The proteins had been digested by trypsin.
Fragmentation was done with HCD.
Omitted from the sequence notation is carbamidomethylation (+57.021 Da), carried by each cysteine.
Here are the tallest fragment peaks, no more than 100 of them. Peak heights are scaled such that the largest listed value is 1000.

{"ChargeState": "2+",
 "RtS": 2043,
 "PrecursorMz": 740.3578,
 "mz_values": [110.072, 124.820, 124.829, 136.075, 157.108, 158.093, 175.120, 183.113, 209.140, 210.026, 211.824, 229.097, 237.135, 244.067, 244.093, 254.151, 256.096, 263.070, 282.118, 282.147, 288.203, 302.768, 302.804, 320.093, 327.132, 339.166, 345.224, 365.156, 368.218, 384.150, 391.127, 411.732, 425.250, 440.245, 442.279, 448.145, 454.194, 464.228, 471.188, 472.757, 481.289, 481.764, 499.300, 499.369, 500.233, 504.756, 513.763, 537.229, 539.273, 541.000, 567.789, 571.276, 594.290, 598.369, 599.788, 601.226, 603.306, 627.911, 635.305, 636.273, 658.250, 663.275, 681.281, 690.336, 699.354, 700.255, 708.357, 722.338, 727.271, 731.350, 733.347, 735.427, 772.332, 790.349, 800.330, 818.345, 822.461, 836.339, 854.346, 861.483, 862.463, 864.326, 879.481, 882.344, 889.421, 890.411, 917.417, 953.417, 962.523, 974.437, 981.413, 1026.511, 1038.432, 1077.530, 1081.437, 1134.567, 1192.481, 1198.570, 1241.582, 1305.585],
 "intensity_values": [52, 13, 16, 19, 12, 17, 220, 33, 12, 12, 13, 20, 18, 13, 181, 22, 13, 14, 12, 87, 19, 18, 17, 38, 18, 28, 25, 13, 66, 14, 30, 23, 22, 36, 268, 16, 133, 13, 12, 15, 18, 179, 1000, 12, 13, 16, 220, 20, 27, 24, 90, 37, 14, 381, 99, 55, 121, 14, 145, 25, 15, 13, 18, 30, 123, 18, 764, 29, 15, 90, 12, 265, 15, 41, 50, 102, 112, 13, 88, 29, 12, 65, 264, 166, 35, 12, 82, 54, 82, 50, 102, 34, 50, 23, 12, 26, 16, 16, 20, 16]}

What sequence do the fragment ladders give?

Precursor m/z 740.3578, charge 2+, neutral mass 1478.701 Da.

y series read C-terminus first; origin at water plus a proton (19.018):
y1 175.120: +156.102 = R
y2 288.203: +113.083 = L/I
y3 345.224: +57.021 = G
y4 442.279: +97.055 = P
y5 499.300: +57.021 = G
y6 598.369: +99.069 = V
y7 735.427: +137.058 = H
y8 822.461: +87.034 = S
y9 879.481: +57.020 = G
y10 1026.511: +147.030 = M(+15.99)
y12 1198.570: +172.059 = possibly D + G (order not shown)
From the last y ion to the whole peptide (MH+): 281.14 = a gap of unknown composition

b ladder, starting at 1.007 for a proton, read from the N-terminus:
b? 282.147: +281.140 = a gap of unknown composition
b? 339.166: +57.019 = G
b? 454.194: +115.028 = D
b? 601.226: +147.032 = M(+15.99)
b? 658.250: +57.024 = G
b? 882.344: +224.094 = possibly H + S (order not shown)
b? 981.413: +99.069 = V
b? 1038.432: +57.019 = G
b? 1305.585: +267.153 = a gap of unknown composition
(MH+ - H2O) less the final b ion: 156.11 = R

From these steps alone: [gap 281.140]GDM[Oxidation]GSHVGPGLR. L is written for L/I.

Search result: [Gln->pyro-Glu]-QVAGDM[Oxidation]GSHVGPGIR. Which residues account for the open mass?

The gap of 281.140 is [Gln->pyro-Glu]-QVA, calculated 281.138.
The whole peptide comes to 1478.694 Da, against 1478.701 measured.

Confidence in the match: 99%
Interpreted peaks:
ion	m/z
y1 +R	175.120
y2 +I	288.203
y3 +G	345.224
y4 +P	442.279
y5 +G	499.300
y6 +V	598.369
y7 +H	735.427
y7²⁺	368.218
y8 +S	822.461
y8²⁺	411.732
y9 +G	879.481
y9²⁺	440.245
y10 +M[Oxidation]	1026.511
y10²⁺	513.763
y11²⁺ +D	571.276
y12 +G	1198.570
y12²⁺	599.788
y13²⁺ +A	635.305
b3 +[Gln->pyro-Glu]-QVA	282.147
b4 +G	339.166
b5 +D	454.194
b6 +M[Oxidation]	601.226
b7 +G	658.250
b9 +SH	882.344
b10 +V	981.413
b11 +G	1038.432
b14 +PGI	1305.585
y1-H2O	157.108
y1-NH3	158.093
y4-NH3	425.250
y9-NH3	862.463
y10-CH4SO	962.523
y10-CH4SO²⁺	481.764
y10-H2O²⁺	504.756
y11-CH4SO²⁺	539.273
y12-CH4SO	1134.567
y12-CH4SO²⁺	567.789
y13-CH4SO²⁺	603.306
b6-CH4SO	537.229
b8-CH4SO	681.281
b8-H2O	727.271
b9-CH4SO	818.345
b9-H2O	864.326
b10-CH4SO	917.417
b11-CH4SO	974.437
a2	183.113
a3	254.151
a9	854.346
a10	953.417
precursor-CH4SO²⁺	708.357
precursor-H2O²⁺	731.350
internal HV-CO	209.140
internal HV	237.135
internal AGD	244.093
internal DM[Oxidation]	263.070
internal GDM[Oxidation]	320.093
internal AGDM[Oxidation]	391.127
immonium H	110.072